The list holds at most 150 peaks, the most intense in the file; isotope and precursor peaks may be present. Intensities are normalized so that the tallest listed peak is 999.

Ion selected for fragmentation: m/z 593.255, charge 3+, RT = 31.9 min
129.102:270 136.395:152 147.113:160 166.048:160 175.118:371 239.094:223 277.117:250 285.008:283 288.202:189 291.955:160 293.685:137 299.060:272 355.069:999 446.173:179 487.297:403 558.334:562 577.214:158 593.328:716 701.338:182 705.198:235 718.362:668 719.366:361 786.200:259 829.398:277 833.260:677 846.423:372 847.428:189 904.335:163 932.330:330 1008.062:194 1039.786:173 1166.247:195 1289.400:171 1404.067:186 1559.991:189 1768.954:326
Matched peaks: 175.12 is y1, 288.20 is y2, 487.30 is y4, 558.33 is y5, 701.34 is y6-NH3, 705.20 is b6, 718.36 is y6, 719.37 is y6+i, 829.40 is y7-NH3, 833.26 is b8, 846.42 is y7, 847.43 is y7+i, 904.34 is a9, 932.33 is b9
ID: C(+39.99)GHDHDAGVQC(+57.02)AAQIR - 0.65
Observed mass: 1776.743 Da

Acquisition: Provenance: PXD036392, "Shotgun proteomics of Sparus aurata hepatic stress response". Sample: Sparus aurata. The proteins underwent trypsin digestion. MS/MS acquired on Q Exactive.